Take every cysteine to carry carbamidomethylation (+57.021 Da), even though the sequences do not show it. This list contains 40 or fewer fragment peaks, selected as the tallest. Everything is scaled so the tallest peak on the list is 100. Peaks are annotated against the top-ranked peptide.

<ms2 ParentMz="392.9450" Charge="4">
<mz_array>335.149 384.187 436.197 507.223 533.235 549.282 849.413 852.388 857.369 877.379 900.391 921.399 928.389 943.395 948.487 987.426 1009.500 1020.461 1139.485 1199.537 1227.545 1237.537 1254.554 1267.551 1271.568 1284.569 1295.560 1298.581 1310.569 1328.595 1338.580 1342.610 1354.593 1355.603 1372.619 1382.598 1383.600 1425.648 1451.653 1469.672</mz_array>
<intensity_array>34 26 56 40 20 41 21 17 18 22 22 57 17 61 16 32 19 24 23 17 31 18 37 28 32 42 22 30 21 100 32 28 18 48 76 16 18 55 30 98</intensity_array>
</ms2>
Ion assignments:
* 1469.672 = y13
* 1372.619 = y12
* 436.197 = y3
* 1355.603 = y12-NH3
* 549.282 = y4
* 1254.554 = y11-NH3
* 335.149 = y2
* 987.426 = y8
* 1271.568 = y11
* 1451.653 = y13-H2O
* 384.187 = internal PTAN
* 1020.461 = b10
* 900.391 = y7
* 1354.593 = y12-H2O
Rank 1: VPTANVSVVDLTCR + a potassium ion in place of a proton (+37.956 Da) (site open), probability 90%

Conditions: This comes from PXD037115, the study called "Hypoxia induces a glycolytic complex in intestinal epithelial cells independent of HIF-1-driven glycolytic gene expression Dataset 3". The sample derives from Homo sapiens. Recorded for this sample: strain: Caco-2; material: cells. The peptides come from proteins digested with trypsin. The mass spectrometer used for acquisition was Q Exactive. Fragment m/z values are singly charged equivalents where a charge could be assigned, and as recorded otherwise.